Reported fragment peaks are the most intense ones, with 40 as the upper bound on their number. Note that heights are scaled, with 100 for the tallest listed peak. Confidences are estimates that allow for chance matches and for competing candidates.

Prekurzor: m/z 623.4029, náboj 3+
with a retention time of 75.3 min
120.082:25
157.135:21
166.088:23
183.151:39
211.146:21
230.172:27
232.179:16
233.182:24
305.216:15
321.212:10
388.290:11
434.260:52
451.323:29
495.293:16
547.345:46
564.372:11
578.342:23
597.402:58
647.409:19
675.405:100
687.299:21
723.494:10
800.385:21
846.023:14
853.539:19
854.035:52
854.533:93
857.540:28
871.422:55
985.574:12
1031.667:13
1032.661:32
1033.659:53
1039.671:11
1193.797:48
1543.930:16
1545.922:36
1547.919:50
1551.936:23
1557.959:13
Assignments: b3 (675.405) | y6²⁺ (597.402) | b1 (434.260) | y6 (1193.797) | b2 (547.345) | y1 (451.323) | a3 (647.409) | whole tag (305.216) | b7 (985.574)
Peptide matches:
* (+304.21)-ELQPGGVK(+304.21)K(+304.21) | 0.99
PTMs: a TMTpro tag on the N-terminus, a TMTpro tag on K8 and a TMTpro tag on K9
Calculated monoisotopic mass: 1867.1713 Da
Mass error: +8.3 ppm
Bond coverage: 5 of 8
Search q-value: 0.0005
Source protein: 480-kDa ankyrinG (Ank3, W6PPR4)
Protein's organism: Mus musculus
Observed mass: 1867.187 Da

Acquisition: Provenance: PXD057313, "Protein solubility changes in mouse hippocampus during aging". This sample is of Mus musculus origin. Recorded for this sample: run type: fraction series; material: hippocampus; fraction: 9. The proteins were cleaved with trypsin. These are HCD spectra acquired on Orbitrap Exploris 480.